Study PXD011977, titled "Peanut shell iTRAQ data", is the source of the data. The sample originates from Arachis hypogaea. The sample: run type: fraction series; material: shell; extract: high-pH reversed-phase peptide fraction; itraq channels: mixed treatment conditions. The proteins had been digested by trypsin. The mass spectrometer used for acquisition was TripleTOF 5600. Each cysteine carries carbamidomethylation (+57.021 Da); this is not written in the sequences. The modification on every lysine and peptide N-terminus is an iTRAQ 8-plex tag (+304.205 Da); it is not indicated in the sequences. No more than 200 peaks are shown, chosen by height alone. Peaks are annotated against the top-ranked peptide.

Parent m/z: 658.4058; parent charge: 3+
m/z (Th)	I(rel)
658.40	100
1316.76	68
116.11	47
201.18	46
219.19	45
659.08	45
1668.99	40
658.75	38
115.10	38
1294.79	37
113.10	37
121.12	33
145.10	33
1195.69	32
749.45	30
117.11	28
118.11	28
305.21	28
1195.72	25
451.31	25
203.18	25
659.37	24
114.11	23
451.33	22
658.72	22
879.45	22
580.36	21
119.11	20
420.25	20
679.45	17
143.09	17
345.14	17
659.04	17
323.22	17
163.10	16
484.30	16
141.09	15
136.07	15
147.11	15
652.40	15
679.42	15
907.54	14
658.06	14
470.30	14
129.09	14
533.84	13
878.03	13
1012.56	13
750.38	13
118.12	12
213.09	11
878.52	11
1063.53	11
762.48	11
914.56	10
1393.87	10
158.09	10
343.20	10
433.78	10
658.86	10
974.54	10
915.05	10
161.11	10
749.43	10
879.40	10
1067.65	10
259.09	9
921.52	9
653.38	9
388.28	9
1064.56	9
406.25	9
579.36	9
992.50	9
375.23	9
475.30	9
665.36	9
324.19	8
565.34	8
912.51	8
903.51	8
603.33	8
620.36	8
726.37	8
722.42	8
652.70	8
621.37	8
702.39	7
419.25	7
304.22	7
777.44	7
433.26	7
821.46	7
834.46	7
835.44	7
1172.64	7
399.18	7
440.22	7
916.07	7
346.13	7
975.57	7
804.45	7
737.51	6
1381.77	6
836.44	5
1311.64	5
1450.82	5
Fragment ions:
| m/z | ion |
|---|---|
| 451.31 | y1 |
| 580.36 | y2 |
| 679.42 | y3 |
| 907.54 | y5 |
| 737.51 | b1 |
| 433.78 | b2^2 |
| 484.30 | b3^2 |
| 533.84 | b4^2 |
| 1195.72 | b5 |
| 1294.79 | b6 |
| 1393.87 | b7 |
| 475.30 | b3-H2O^2 |
| 652.40 | parent-H2O^3 |
| 658.40 | parent^3 |
| 113.10 | tag reporter |
| 114.11 | tag reporter |
| 115.10 | tag reporter |
| 116.11 | tag reporter |
| 117.11 | tag reporter |
| 118.11 | tag reporter |
| 118.12 | tag reporter |
| 119.11 | tag reporter |
| 121.12 | tag reporter |
Rank 1: KETVEVVEK
ID confidence: 99%
Other candidates: -
Theoretical neutral mass: 1972.1973 Da
Precursor error: -0.9 ppm
Share of listed intensity explained: 33%
Backbone bonds with an ion: 8 of 8
Neutral mass: 1972.196 Da
Residues the ladder does not order: none